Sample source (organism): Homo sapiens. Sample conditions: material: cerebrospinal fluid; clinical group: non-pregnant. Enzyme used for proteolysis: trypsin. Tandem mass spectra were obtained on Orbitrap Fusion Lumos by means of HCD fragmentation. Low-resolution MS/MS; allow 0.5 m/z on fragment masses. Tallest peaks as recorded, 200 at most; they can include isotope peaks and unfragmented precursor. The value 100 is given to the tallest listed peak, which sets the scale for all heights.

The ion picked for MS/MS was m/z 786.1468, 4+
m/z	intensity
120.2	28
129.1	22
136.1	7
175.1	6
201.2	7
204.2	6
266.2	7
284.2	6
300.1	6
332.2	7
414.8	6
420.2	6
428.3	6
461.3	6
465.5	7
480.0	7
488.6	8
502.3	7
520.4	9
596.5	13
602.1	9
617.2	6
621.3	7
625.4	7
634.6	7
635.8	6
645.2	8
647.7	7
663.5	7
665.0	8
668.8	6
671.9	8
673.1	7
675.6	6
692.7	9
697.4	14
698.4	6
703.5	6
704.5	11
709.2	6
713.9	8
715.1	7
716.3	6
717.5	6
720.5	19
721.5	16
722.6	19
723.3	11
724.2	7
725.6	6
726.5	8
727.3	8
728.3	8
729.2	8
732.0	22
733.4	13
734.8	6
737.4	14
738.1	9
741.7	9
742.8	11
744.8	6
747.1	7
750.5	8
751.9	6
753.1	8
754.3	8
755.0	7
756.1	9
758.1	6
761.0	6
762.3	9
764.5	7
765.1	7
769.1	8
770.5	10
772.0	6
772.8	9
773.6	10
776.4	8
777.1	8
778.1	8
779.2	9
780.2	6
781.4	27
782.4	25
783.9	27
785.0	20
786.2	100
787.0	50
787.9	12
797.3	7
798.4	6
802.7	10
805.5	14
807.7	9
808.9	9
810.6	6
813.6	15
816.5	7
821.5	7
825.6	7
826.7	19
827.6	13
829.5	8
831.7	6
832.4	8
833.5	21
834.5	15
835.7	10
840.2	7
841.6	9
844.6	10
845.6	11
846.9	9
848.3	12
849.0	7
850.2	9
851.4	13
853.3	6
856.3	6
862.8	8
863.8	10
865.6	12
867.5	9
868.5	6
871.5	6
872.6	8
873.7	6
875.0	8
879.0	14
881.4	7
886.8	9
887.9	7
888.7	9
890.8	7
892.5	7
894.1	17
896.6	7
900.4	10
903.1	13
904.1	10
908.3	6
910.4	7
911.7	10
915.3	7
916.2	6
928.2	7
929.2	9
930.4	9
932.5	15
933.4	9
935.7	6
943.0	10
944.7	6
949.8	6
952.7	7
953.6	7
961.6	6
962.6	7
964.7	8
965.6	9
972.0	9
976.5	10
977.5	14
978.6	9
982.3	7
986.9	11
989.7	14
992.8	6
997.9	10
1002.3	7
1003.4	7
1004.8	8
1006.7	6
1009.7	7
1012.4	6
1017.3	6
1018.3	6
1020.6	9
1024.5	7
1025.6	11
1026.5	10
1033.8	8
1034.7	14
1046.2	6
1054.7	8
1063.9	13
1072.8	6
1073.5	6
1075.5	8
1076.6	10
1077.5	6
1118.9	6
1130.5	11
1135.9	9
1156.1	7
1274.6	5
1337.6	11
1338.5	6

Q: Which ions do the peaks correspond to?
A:
y1	175.1
y4	520.4
y6	720.5
y7	833.5
y8	932.5
y16(2+)	903.1
b9	976.5
b10	1075.5
b12	1337.6
b17(2+)	943.0
imm(F)	120.2
y8 isotope	933.4
b12 isotope	1338.5

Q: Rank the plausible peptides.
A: SCRPNDVTCVFDPVHTISHTVISLPTFR
How sure: confident, 99%

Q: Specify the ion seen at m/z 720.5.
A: The peak at m/z 720.5 belongs to y6, i.e. the last 6 residues (SLPTFR), charge 1+.

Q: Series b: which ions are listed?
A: b9, b10, b12 and b17.

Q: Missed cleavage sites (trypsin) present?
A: No missed sites.

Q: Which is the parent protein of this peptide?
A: Fibulin-1 (FBLN1, P23142), residues 580 to 607.